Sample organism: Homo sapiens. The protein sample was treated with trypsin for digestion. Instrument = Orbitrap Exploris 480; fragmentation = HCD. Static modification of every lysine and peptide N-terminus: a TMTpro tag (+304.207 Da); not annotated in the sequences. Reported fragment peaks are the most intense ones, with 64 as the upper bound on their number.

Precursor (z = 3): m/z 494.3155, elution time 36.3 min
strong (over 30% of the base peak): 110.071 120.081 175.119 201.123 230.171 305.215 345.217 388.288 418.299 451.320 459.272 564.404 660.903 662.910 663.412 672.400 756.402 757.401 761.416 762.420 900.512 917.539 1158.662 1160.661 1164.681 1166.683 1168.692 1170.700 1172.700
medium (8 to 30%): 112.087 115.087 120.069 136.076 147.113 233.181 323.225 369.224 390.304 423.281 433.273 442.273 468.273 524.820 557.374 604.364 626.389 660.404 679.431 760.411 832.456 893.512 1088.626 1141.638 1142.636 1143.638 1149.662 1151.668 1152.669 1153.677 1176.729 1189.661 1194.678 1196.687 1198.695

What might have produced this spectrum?
IRDIDLK - 99%

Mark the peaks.
b5(2+): 459.272
y1: 451.320
b3-17: 672.400
tag ion: 305.215
y2: 564.404
b5: 917.539
b1: 418.299
b3(2+): 345.217
b5-17: 900.512
y3: 679.431
a1: 390.304
imm. R-17: 112.087
b2-17: 557.374

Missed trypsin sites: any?
Missed sites: 1, after R2.